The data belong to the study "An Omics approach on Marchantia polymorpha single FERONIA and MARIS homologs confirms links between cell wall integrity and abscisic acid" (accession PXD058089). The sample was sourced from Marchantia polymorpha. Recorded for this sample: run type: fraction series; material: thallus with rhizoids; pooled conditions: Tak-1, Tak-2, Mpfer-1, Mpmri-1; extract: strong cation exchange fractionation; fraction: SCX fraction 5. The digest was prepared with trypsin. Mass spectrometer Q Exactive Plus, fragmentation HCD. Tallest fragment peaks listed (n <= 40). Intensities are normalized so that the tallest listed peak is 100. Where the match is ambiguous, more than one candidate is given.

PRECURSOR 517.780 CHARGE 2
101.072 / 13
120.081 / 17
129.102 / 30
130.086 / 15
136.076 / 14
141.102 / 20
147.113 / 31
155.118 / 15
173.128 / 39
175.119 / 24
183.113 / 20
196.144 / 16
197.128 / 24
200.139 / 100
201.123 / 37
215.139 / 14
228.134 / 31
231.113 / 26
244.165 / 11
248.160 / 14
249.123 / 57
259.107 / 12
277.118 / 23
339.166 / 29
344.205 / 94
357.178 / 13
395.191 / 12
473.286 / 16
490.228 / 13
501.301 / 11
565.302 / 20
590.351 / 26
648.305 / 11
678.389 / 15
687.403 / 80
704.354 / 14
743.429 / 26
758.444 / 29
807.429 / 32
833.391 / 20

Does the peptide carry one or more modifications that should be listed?
Yes, this peptide has oxidation on M7.

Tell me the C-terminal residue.
Lysine (K)

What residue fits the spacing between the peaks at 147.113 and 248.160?
gap=101.047; residue=threonine (T); residue mass=101.048

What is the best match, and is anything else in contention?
{"NIEIAVM(ox)TK": "90%", "EFAPAGTLTK": "5%"}
Another sequence also explains some of the peaks.

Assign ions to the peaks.
129.102 (y1-H2O), 130.086 (y1-NH3), 147.113 (y1), 200.139 (a2), 228.134 (b2), 248.160 (y2), 339.166 (b3-H2O), 357.178 (b3), 395.191 (y3), 501.301 (y5-CH4SO), 565.302 (y5), 678.389 (y6), 743.429 (y7-CH4SO), 807.429 (y7)

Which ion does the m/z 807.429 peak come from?
Assignment for m/z 807.429: y7, i.e. the last 7 residues (EIAVMTK), charge 1+.

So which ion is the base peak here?
mz=200.139; ion=a2; description=the first 2 residues (NI), charge 1+, minus CO

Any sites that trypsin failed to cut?
It has none.